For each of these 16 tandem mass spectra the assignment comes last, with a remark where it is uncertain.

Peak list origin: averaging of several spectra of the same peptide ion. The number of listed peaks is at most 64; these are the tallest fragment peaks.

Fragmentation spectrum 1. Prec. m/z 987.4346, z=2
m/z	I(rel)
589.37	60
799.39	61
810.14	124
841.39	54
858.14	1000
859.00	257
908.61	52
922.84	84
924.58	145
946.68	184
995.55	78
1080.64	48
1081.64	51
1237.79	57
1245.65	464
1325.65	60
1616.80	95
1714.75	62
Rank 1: C(pyrocam)LDMFSELAENKENYK (0.90)
Monoisotopic mass: 1972.8547 Da; Cleavages seen: 3 of 15
Assignments: y7 924.58 | y8 995.55 | y10 1237.79

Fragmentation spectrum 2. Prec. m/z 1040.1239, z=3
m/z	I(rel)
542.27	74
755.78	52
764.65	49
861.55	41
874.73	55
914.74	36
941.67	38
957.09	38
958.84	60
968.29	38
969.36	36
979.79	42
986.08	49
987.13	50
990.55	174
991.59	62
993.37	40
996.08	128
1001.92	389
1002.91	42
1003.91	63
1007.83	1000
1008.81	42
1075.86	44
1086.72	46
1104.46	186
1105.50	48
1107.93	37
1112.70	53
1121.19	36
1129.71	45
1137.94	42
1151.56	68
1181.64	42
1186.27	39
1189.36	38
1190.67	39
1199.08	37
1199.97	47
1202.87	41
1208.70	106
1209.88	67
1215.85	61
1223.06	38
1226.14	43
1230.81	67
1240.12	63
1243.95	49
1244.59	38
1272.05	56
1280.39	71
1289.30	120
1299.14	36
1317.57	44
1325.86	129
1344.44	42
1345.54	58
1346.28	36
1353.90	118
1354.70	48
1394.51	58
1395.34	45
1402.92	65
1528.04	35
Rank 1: NAALVYASNNGMS(ph)SNLNNVNEDGFPNPSK (0.50); or NAALVYASNNGMSS(ph)NLNNVNEDGFPNPSK (0.40)
Positional isomers that this scan does not fully resolve.
Assignments, taking the likeliest candidate: y5 542.27 | y9 990.55 | y10 1104.46 | y12 1317.57 | y17++ 957.09 | y20++ 1107.93 | y22++ 1208.70 | y23++ 1243.95 | y24++ 1325.86 | b24++ 1289.30 | y19-H3PO4++ 1001.92 | b22-H3PO4++ 1137.94 | b24-H3PO4++ 1240.12 | precursor-H3PO4+++ 1007.83 | y9 isotope 991.59 | y10 isotope 1105.50

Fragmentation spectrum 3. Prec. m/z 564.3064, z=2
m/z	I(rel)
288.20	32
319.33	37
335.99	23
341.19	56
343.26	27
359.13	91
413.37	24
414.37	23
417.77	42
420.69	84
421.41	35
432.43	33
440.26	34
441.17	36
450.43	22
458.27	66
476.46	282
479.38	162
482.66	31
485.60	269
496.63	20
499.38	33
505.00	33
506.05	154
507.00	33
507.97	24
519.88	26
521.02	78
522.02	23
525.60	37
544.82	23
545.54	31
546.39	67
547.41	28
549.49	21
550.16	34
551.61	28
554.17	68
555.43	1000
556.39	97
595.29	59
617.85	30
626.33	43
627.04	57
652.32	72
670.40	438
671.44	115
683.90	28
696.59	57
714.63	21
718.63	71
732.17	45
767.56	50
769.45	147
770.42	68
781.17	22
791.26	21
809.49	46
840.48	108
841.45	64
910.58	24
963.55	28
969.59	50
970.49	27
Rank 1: SAEAVHTLTAK (0.99)
Molecular formula: C48H82N14O17; Monoisotopic mass: 1126.5982 Da; Cleavages seen: 8 of 10
Assignments: y3 319.33 | y4 432.43 | y6 670.40 | y7 769.45 | y8 840.48 | y8++ 420.69 | y9 969.59 | y9++ 485.60 | b3 288.20 | b4 359.13 | b5 458.27 | b6 595.29 | b8 809.49 | b9 910.58 | y9-H2O++ 476.46 | b4-H2O 341.19 | b5-H2O 440.26 | b10-H2O 963.55 | precursor-H2O++ 555.43 | y6 isotope 671.44 | y7 isotope 770.42 | y8 isotope 841.45 | y9 isotope 970.49

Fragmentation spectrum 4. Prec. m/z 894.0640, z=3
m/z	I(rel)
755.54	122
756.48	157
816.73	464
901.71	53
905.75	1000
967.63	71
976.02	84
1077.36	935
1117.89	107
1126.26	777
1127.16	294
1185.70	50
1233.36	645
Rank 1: TNTLDDIIVS(ph)DHGNSYDKYNTSK (0.15); or TNTLDDIIVSDHGNSYDKYNTS(ph)K (0.15); or TNTLDDIIVSDHGNS(ph)YDKYNTSK (0.10); or TNTLDDIIVSDHGNSYDKYNT(ph)SK (0.05)
Positional isomers that this scan does not fully resolve.
Assignments, taking the likeliest candidate: y19++ 1126.26 | y21++ 1233.36 | y16-H3PO4++ 905.75 | y19-H3PO4++ 1077.36 | b9-H2O 967.63 | b7-H2O or y13-H2O++ 755.54

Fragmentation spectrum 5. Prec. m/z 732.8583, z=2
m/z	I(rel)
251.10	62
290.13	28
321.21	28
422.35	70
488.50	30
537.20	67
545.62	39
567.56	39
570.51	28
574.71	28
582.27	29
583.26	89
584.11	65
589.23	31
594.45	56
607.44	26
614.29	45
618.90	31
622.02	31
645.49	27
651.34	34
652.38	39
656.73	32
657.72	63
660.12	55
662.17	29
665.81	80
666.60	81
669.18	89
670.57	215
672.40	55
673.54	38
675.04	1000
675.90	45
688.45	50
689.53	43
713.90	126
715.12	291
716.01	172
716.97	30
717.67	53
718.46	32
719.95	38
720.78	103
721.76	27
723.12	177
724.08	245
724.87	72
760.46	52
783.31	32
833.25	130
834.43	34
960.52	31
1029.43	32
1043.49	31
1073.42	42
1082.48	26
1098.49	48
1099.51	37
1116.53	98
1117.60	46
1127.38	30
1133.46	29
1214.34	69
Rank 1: HISS(ph)SIQPITSSK (0.60); or HISSS(ph)IQPITSSK (0.25); or HIS(ph)SSIQPITSSK (0.15)
Positional isomers that this scan does not fully resolve.
Assignments, taking the likeliest candidate: y3 321.21 | y4 422.35 | y7 760.46 | y9 960.52 | b2 251.10 | b7 833.25 | b9 1043.49 | y6-H2O 614.29 | y10-H3PO4 1029.43 | y11-H3PO4 1116.53 | b11-H3PO4 1133.46 | precursor-H2O++ 724.08 | b7 isotope 834.43 | y11-H3PO4 isotope 1117.60

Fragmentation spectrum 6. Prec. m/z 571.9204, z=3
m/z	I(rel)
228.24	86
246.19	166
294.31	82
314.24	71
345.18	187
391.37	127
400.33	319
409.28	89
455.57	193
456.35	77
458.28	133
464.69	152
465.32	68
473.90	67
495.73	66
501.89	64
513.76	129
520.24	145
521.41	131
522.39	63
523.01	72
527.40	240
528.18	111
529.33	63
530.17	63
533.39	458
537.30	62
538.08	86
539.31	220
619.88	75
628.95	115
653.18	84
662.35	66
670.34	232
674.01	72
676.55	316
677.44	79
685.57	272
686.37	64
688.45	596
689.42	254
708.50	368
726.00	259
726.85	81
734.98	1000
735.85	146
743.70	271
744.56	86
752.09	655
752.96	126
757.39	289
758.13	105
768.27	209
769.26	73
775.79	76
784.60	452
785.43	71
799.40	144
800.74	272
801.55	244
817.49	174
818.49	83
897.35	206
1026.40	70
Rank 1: NIET(ph)DDEEETLVVK (0.98)
Molecular formula: C68H113N16O33P; Monoisotopic mass: 1712.7394 Da; Cleavages seen: 10 of 13
Assignments: y2 246.19 | y3 345.18 | y4 458.28 | y6 688.45 | y7 817.49 | y7++ 409.28 | y8++ 473.90 | y12++ 743.70 | b4 538.08 | b5 653.18 | b6 768.27 | b7 897.35 | b8 1026.40 | b8++ 513.76 | b10++ 628.95 | b11++ 685.57 | b12++ 734.98 | b13++ 784.60 | b4-H2O 520.24 | b7-H3PO4++ 400.33 | b10-H2O++ 619.88 | b11-H2O++ 676.55 | b12-H2O++ 726.00 | b2 or y2-H2O 228.24 | b8-H3PO4++ or y8-H2O++ 464.69 | precursor-H3PO4+++ 539.31 | y6 isotope 689.42 | b6 isotope 769.26 | y7 isotope 818.49

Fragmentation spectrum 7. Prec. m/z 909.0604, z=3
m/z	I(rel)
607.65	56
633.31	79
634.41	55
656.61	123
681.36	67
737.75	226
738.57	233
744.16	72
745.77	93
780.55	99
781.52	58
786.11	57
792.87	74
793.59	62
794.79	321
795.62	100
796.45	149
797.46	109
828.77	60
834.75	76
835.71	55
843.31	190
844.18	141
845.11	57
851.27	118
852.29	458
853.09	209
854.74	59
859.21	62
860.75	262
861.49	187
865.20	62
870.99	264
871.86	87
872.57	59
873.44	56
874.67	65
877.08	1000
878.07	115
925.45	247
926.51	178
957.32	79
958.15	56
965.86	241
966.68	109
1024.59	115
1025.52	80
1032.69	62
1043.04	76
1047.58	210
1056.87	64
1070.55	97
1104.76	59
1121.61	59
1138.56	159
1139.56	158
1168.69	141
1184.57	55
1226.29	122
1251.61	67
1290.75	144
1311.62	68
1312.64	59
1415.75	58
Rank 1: KHYES(ph)DTELQYLNVEYNQDEK (0.40); or KHY(ph)ESDTELQYLNVEYNQDEK (0.30); or KHYESDT(ph)ELQYLNVEYNQDEK (0.15)
Positional isomers that this scan does not fully resolve.
Assignments, taking the likeliest candidate: y5 633.31 | y6 796.45 | y7 925.45 | y8 1024.59 | y9 1138.56 | y10 1251.61 | b8 1070.55 | b10 1311.62 | b10++ 656.61 | b11++ 737.75 | b12++ 794.79 | b15++ 965.86 | y9-NH3 1121.61 | b10-H3PO4++ 607.65 | b12-H3PO4++ 745.77 | b14-H3PO4++ 852.29 | y7 isotope 926.51 | y8 isotope 1025.52 | b10 isotope 1312.64

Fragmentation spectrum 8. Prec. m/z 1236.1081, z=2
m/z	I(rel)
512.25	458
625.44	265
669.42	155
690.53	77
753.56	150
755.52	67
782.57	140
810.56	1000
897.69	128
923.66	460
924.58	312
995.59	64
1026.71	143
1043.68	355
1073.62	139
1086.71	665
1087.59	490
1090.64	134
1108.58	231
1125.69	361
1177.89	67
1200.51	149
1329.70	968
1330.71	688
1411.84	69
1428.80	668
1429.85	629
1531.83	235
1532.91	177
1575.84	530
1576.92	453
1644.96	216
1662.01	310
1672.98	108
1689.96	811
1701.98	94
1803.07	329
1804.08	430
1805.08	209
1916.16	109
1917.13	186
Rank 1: NNPTELLNFVDQYLGQLDYSK (0.99)
Molecular formula: C111H167N27O37; Monoisotopic mass: 2470.2016 Da; Cleavages seen: 13 of 20
Assignments: y4 512.25 | y5 625.44 | y6 753.56 | y7 810.56 | y8 923.66 | y9 1086.71 | y11 1329.70 | y12 1428.80 | y13 1575.84 | y14 1689.96 | y15 1803.07 | y16 1916.16 | y18++ 1073.62 | b6 669.42 | b7 782.57 | b9 1043.68 | b14 1662.01 | y12-NH3 1411.84 | y14-NH3 1672.98 | b9-NH3 1026.71 | b10-NH3 1125.69 | b13-NH3 1531.83 | b14-NH3 1644.96 | b15-NH3 1701.98 | y8 isotope 924.58 | y9 isotope 1087.59 | y11 isotope 1330.71 | y12 isotope 1429.85 | b13-NH3 isotope 1532.91 | y13 isotope 1576.92 | y15 isotope 1804.08

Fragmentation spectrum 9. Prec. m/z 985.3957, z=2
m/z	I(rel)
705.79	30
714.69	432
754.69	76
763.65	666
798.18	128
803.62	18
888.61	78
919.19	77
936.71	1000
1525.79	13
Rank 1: NYS(ph)PPNFSNES(ph)IERR (0.30); or NYS(ph)PPNFS(ph)NESIERR (0.25)
Positional isomers that this scan does not fully resolve.
Assignments, taking the likeliest candidate: y12 1525.79 | y12++ 763.65 | y11-H2O++ 705.79 | y13-H3PO4++ 798.18 | y14-H2O++ 919.19 | y11++ or y12-H3PO4++ 714.69 | precursor-H3PO4++ 936.71

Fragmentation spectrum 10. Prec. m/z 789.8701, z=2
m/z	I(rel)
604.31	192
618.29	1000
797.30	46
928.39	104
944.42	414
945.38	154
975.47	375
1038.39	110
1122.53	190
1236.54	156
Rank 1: NNNNFMLLNENNK (0.90)
Molecular formula: C65H103N21O23S; Monoisotopic mass: 1577.7256 Da; Cleavages seen: 4 of 12
Assignments: y5 618.29 | y8 975.47 | y9 1122.53 | y10 1236.54 | b5 604.31 | b8-NH3 944.42 | b8-NH3 isotope 945.38

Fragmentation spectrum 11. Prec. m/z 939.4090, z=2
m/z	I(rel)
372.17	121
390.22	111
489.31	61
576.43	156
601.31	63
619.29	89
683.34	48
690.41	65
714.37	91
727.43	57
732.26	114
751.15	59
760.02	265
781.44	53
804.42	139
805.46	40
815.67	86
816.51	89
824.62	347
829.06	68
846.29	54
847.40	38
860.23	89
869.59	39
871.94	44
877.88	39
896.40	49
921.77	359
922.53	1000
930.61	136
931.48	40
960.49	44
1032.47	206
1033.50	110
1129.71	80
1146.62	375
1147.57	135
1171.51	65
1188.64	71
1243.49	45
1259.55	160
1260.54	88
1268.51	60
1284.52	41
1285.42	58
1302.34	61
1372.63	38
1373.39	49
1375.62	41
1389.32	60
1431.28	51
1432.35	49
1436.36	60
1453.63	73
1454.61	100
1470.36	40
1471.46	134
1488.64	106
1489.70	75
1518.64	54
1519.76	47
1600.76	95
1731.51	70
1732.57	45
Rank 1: TEESGDLNNNNNSVENK (0.99)
Molecular formula: C72H116N24O35; Monoisotopic mass: 1876.8035 Da; Cleavages seen: 11 of 16
Assignments: y3 390.22 | y4 489.31 | y5 576.43 | y6 690.41 | y7 804.42 | y9 1032.47 | y10 1146.62 | y11 1259.55 | y14 1518.64 | y14++ 760.02 | y15++ 824.62 | b6 619.29 | b7 732.26 | b8 846.29 | b9 960.49 | b11 1188.64 | b14 1488.64 | y3-H2O 372.17 | y15-H2O++ 815.67 | b6-H2O 601.31 | b7-H2O 714.37 | b11-NH3 1171.51 | b12-H2O 1284.52 | b12-NH3 1285.42 | b13-NH3 1372.63 | b15-NH3 1600.76 | precursor-H2O++ 930.61 | y7 isotope 805.46 | b8 isotope 847.40 | y9 isotope 1033.50 | y10 isotope 1147.57 | y11 isotope 1260.54 | b14 isotope 1489.70 | y14 isotope 1519.76

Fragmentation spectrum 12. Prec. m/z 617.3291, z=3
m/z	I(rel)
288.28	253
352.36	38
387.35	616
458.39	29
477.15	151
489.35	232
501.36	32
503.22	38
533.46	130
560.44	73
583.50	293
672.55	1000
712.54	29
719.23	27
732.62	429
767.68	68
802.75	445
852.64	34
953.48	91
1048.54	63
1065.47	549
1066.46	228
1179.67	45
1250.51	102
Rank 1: DMTFEQAEILALTVLR (0.90)
Molecular formula: C82H136N20O26S; Monoisotopic mass: 1848.9655 Da; Cleavages seen: 5 of 15
Assignments: y2 288.28 | y3 387.35 | y6 672.55 | y14++ 802.75 | b9 1065.47 | b9++ 533.46 | b13++ 732.62 | y5-H2O 583.50 | y7-H2O 767.68 | b9-NH3 1048.54 | b4-H2O or b8++ 477.15 | b9 isotope 1066.46

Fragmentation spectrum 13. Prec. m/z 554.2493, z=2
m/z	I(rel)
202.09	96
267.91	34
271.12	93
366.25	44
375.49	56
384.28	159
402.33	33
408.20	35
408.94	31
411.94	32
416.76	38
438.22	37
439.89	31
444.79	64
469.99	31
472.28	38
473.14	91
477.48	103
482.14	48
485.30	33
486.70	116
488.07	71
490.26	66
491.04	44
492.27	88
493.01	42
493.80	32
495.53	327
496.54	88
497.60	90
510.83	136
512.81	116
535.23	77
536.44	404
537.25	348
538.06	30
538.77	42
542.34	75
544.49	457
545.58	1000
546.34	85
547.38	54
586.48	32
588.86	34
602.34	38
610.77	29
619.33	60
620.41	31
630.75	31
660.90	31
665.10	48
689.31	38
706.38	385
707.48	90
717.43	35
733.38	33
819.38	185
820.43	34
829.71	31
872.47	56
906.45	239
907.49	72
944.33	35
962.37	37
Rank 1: NSSLSDENNK (0.99)
Molecular formula: C42H70N14O21; Monoisotopic mass: 1106.4840 Da; Cleavages seen: 6 of 9
Assignments: y5 619.33 | y6 706.38 | y7 819.38 | y8 906.45 | y9++ 497.60 | b2 202.09 | b4 402.33 | b7 733.38 | y5-NH3 602.34 | y6-NH3 689.31 | b3-H2O 271.12 | b4-H2O 384.28 | b5-NH3 472.28 | b9-NH3 944.33 | precursor-H2O++ 545.58 | y5 isotope 620.41 | y6 isotope 707.48 | y7 isotope 820.43 | y8 isotope 907.49

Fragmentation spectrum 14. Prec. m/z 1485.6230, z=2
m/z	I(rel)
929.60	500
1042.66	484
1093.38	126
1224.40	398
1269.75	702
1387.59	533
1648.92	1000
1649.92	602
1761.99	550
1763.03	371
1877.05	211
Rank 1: YC(cam)DES(ph)DDEDIYTDNIIFSQIHGLK (0.55); or Y(ph)C(cam)DESDDEDIYTDNIIFSQIHGLK (0.35)
Positional isomers that this scan does not fully resolve.
Assignments, taking the likeliest candidate: y8 929.60 | y9 1042.66 | y11 1269.75 | y14 1648.92 | y15 1761.99 | y16 1877.05 | b10-H3PO4 1224.40 | b11-H3PO4 1387.59 | y14 isotope 1649.92 | y15 isotope 1763.03

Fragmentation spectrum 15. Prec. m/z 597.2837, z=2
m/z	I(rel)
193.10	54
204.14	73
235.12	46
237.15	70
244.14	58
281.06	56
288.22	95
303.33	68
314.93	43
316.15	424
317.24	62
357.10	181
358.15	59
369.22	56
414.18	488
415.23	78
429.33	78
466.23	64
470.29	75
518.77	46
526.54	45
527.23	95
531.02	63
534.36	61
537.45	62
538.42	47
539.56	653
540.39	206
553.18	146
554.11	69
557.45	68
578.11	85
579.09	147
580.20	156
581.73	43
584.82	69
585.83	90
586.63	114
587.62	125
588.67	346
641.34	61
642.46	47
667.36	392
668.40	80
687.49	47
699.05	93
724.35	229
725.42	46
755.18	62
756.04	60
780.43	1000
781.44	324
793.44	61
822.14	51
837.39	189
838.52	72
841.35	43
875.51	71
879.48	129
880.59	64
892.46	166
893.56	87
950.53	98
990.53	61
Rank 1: S(ph)FVLNSYVGK (0.99)
Molecular formula: C52H81N12O18P; Monoisotopic mass: 1192.5529 Da; Cleavages seen: 7 of 9
Assignments: y2 204.14 | y3 303.33 | y4 466.23 | y5 553.18 | y6 667.36 | y7 780.43 | y8 879.48 | b3 414.18 | b4 527.23 | b5 641.34 | b8 990.53 | b3-H3PO4 316.15 | b4-H3PO4 429.33 | b7-H3PO4 793.44 | b8-H3PO4 892.46 | precursor-H2O++ 588.67 | b3 isotope 415.23 | y5 isotope 554.11 | y6 isotope 668.40 | y7 isotope 781.44 | y8 isotope 880.59 | b8-H3PO4 isotope 893.56

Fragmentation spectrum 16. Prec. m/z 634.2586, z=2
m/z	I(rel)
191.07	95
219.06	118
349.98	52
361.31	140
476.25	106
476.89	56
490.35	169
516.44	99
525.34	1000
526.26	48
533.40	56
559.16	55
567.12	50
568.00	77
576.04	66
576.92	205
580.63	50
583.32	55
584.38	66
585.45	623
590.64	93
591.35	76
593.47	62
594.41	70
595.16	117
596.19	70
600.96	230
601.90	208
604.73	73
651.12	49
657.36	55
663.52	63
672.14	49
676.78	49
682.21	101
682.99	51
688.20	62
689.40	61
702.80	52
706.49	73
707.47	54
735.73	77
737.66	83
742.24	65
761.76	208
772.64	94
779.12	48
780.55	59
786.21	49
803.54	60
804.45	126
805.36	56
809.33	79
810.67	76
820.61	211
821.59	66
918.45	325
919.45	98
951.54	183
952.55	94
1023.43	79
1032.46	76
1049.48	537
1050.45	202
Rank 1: SMMNS(ph)FETLK (0.98)
Molecular formula: C50H83N12O20PS2; Monoisotopic mass: 1266.5026 Da; Cleavages seen: 6 of 9
Assignments: y3 361.31 | y4 490.35 | y6 804.45 | y7 918.45 | y8 1049.48 | y8++ 525.34 | y9++ 590.64 | b2 219.06 | y6-H3PO4 706.49 | y7-H3PO4 820.61 | y8-H3PO4 951.54 | y8-NH3 1032.46 | y8-H3PO4++ 476.25 | y8-H2O++ 516.44 | b7-H3PO4 809.33 | b9-H3PO4 1023.43 | a2 191.07 | precursor-H3PO4++ 585.45 | y6 isotope 805.36 | y7-H3PO4 isotope 821.59 | y7 isotope 919.45 | y8-H3PO4 isotope 952.55 | y8 isotope 1050.45

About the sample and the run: Source organism: Plasmodium falciparum. Fragmentation = CID. Fragment tolerance: 0.5 m/z.